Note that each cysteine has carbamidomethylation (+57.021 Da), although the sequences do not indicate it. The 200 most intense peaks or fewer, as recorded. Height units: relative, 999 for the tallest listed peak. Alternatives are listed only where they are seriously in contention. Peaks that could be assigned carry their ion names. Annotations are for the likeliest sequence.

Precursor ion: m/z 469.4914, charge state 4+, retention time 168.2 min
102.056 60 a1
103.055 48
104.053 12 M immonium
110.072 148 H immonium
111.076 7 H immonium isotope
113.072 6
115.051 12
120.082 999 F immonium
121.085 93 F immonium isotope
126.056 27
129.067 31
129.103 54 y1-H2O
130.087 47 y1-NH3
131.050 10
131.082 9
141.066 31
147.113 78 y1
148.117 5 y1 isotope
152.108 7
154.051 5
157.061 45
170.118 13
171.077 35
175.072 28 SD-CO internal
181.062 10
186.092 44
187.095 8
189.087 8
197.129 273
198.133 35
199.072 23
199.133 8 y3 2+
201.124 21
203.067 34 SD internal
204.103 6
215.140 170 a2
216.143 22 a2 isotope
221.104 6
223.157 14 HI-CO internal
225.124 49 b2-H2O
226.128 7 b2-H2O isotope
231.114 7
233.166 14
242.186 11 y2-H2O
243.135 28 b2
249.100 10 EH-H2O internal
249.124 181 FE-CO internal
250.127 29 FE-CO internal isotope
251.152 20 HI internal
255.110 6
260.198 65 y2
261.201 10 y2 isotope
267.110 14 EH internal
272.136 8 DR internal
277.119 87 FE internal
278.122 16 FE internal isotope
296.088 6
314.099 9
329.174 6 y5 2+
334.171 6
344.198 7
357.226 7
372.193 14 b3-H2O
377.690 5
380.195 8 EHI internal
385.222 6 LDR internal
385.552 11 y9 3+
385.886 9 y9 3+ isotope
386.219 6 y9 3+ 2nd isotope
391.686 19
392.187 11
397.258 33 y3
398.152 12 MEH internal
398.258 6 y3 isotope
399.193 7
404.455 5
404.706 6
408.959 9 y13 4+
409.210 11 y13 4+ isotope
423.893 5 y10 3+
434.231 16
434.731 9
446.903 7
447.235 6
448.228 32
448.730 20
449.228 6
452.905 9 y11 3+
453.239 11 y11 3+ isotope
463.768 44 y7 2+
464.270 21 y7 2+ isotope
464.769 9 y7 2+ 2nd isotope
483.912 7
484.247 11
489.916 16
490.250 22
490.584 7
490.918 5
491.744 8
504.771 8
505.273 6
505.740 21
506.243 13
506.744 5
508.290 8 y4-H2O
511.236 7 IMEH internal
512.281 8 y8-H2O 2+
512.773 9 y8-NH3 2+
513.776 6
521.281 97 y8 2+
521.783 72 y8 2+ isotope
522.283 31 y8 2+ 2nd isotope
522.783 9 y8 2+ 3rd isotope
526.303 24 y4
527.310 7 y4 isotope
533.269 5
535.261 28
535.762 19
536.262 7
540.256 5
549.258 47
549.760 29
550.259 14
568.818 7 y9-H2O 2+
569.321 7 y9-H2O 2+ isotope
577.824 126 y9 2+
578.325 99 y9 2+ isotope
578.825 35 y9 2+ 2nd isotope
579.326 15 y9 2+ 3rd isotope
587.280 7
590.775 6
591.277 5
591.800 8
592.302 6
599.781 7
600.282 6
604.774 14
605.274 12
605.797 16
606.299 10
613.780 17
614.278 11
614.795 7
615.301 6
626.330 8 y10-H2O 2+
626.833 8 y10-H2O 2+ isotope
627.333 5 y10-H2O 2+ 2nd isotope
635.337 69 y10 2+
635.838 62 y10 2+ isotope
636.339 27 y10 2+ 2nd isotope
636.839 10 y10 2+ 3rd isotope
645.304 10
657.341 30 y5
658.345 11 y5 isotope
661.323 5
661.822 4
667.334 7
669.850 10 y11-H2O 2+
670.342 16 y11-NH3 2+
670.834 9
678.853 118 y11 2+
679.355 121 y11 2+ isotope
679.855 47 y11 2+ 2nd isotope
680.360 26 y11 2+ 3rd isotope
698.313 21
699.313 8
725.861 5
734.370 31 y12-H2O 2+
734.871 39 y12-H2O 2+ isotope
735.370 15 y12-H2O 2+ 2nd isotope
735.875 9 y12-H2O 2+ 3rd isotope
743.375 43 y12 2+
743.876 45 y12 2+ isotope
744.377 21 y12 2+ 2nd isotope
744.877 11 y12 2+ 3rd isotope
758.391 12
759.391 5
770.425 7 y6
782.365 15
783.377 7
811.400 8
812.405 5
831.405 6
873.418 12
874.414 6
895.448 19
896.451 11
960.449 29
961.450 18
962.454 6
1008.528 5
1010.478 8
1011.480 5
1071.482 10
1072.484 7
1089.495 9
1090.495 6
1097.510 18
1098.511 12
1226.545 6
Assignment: ELFESDLDRIMEHIK (high)
PTMs: none; Elemental formula: C82H131N21O27S; Precursor mass error: +6.4 ppm; Explained intensity: 70%; Bonds covered: 13 of 14; From protein: Dimethylglycine dehydrogenase, mitochondrial (DMGDH, Q9UI17); Protein's organism: Homo sapiens; Neutral mass: 1873.936 Da; Residues the ladder does not order: E1-L2

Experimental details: The material is from Homo sapiens. For digestion, trypsin was used. The fragments were produced by HCD.